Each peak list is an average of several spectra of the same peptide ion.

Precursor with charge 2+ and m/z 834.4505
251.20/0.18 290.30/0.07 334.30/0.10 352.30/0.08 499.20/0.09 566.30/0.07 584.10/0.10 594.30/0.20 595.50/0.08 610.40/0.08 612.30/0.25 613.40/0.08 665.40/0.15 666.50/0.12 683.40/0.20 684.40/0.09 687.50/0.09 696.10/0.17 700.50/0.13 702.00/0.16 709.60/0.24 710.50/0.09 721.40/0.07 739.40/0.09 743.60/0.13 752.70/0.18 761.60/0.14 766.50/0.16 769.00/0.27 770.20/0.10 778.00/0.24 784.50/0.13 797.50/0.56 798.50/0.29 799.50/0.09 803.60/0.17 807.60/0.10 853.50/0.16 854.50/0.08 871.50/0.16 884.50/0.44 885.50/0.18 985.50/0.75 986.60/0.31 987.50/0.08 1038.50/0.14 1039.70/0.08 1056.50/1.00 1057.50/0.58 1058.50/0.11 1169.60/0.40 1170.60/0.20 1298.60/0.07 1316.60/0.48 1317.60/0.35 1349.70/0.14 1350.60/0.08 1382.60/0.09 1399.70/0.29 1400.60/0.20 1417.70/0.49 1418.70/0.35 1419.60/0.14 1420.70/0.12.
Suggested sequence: IHTFIATSPMHIATK [99%]
Chemical formula: C76H122N20O20S
Calculated monoisotopic mass: 1666.8865 Da
Protein: 2-isopropylmalate synthase (leuA, P09151)
Location: 96-110
Organism: Escherichia coli
Order not shown by the fragments: P9-I12, A13-T14
Peak annotations:
251.20/0.18(b2) 290.30/0.07(n/a) 334.30/0.10(n/a) 352.30/0.08(b3) 499.20/0.09(b4) 566.30/0.07(n/a) 584.10/0.10(n/a) 594.30/0.20(b5-H2O) 595.50/0.08(n/a) 610.40/0.08(n/a) 612.30/0.25(b5) 613.40/0.08(b5 isotope) 665.40/0.15(b6-H2O) 666.50/0.12(n/a) 683.40/0.20(b6) 684.40/0.09(b6 isotope) 687.50/0.09(n/a) 696.10/0.17(n/a) 700.50/0.13(y6 or y13-H2O++) 702.00/0.16(n/a) 709.60/0.24(y13++) 710.50/0.09(n/a) 721.40/0.07(n/a) 739.40/0.09(n/a) 743.60/0.13(n/a) 752.70/0.18(n/a) 761.60/0.14(b14++) 766.50/0.16(b7-H2O) 769.00/0.27(n/a) 770.20/0.10(n/a) 778.00/0.24(y14++) 784.50/0.13(b7) 797.50/0.56(y7) 798.50/0.29(y7 isotope) 799.50/0.09(n/a) 803.60/0.17(n/a) 807.60/0.10(n/a) 853.50/0.16(b8-H2O) 854.50/0.08(b8-H2O isotope) 871.50/0.16(b8) 884.50/0.44(y8) 885.50/0.18(y8 isotope) 985.50/0.75(y9) 986.60/0.31(y9 isotope) 987.50/0.08(n/a) 1038.50/0.14(y10-H2O) 1039.70/0.08(y10-H2O isotope) 1056.50/1.00(y10) 1057.50/0.58(y10 isotope) 1058.50/0.11(n/a) 1169.60/0.40(y11) 1170.60/0.20(y11 isotope) 1298.60/0.07(y12-H2O) 1316.60/0.48(y12) 1317.60/0.35(y12 isotope) 1349.70/0.14(b12) 1350.60/0.08(b12 isotope) 1382.60/0.09(n/a) 1399.70/0.29(y13-H2O) 1400.60/0.20(y13-H2O isotope) 1417.70/0.49(y13) 1418.70/0.35(y13 isotope) 1419.60/0.14(n/a) 1420.70/0.12(n/a).

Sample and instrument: The sample was obtained from Escherichia coli. Fragmentation technique: CID. Expect fragment mass errors of up to 0.5 m/z.